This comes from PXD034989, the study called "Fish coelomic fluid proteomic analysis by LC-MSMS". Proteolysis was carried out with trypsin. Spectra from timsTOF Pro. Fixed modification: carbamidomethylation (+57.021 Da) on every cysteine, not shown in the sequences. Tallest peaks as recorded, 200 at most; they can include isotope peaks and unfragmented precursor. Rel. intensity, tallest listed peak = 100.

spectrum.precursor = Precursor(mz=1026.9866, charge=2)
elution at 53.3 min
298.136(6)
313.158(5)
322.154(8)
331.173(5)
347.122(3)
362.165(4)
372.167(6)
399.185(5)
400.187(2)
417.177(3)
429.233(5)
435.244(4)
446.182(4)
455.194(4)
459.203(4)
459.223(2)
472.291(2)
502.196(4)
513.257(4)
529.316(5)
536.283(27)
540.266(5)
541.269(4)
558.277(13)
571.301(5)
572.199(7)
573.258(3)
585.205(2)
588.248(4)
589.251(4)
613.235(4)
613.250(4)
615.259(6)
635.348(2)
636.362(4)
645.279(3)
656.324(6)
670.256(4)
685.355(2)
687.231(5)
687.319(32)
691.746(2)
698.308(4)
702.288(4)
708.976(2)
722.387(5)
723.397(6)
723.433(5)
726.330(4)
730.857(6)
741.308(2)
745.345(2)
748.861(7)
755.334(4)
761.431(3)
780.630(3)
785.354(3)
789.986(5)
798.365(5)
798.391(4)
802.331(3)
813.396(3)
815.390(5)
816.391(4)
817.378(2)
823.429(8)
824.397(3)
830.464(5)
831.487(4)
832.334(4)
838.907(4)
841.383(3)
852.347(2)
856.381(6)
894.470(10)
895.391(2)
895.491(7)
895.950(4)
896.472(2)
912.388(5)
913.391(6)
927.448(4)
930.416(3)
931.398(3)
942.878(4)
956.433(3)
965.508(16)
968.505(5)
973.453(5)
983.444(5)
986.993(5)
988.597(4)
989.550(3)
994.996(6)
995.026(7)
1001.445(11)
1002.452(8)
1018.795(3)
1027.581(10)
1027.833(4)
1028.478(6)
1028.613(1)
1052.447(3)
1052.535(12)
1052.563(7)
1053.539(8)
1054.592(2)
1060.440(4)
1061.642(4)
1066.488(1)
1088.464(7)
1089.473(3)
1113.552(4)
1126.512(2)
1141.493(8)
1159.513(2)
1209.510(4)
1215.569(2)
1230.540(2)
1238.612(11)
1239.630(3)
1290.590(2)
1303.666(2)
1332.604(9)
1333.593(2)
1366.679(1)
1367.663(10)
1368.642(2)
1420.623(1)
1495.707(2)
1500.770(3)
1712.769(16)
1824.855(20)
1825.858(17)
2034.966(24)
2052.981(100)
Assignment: VELSEEGADASAATSVTIM(ox)R, high
Modified residues: oxidation on M19
Molecular formula: C83H141N23O35S
Calculated mass: 2051.9681 Da
Precursor mass error: -4.6 ppm
Cleavages seen: 16 of 19
Stretches of unproven order: V1-E2, G7-A8, M19-R20
Peak annotations: {"322.154": "y(2)", "429.233": "b(4)", "435.244": "y(3)", "536.283": "y(4)", "540.266": "b(5)-H2O", "541.269": "b(5)-H2O M+1", "558.277": "b(5)", "635.348": "y(5)", "687.319": "b(6)", "722.387": "y(6)", "726.330": "b(7)-H2O", "815.390": "b(8)", "816.391": "b(8) M+1", "823.429": "y(7)", "824.397": "y(17)-CH4SO++", "856.381": "y(17)++", "894.470": "y(8)", "912.388": "b(9)-H2O", "930.416": "b(9)", "965.508": "y(9)", "973.453": "a(10)", "983.444": "b(10)-H2O", "994.996": "prec-CH4SO++", "1001.445": "b(10)", "1002.452": "b(10) M+1", "1052.535": "y(10)", "1053.539": "y(10) M+1", "1088.464": "b(11)", "1089.473": "b(11) M+1", "1141.493": "b(12)-H2O", "1159.513": "b(12)", "1230.540": "b(13)", "1238.612": "y(12)", "1366.679": "y(14)", "1495.707": "y(15)", "1824.855": "y(18)", "1825.858": "y(18) M+1", "2052.981": "prec"}